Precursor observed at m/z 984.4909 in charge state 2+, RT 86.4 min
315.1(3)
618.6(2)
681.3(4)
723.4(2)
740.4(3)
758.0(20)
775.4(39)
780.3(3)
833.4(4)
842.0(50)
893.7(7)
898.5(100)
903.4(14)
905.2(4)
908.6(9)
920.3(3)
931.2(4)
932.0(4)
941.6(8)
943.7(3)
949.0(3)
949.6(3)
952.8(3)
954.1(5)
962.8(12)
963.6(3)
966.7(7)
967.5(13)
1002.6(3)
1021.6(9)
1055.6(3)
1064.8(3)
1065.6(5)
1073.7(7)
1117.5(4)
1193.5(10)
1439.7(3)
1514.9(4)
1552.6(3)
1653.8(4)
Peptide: [Carbamyl]-ELPAPQSEAVQPEYAAPK
P(correct): 40%
Other candidates: anything else 60%
Neutral mass: 1966.967 Da
Annotated peaks: 315.1: y(3); 775.4: y(7); 903.4: y(8); 1002.6: y(9); 1073.7: y(10); 1514.9: y(14); 758.0: y(14) 2+; 842.0: y(16) 2+; 898.5: y(17) 2+; 966.7: b(9); 1065.6: b(10); 1193.5: b(11); 1653.8: b(15); 1055.6: y(10)-H2O; 949.6: b(9)-NH3

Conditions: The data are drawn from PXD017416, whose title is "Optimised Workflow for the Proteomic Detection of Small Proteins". Taxonomy: Bacillus subtilis subsp. subtilis str. 168. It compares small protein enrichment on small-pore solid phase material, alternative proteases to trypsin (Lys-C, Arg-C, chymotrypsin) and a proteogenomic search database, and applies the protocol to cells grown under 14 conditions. Sample details: strain: 168 trp+; material: cells; extract: Lys-C digest; method: LTQ Orbitrap Elite, CID. Proteins were proteolysed with trypsin. Fragment ions were generated by CID. MS2 resolution: low (0.5 m/z tolerance).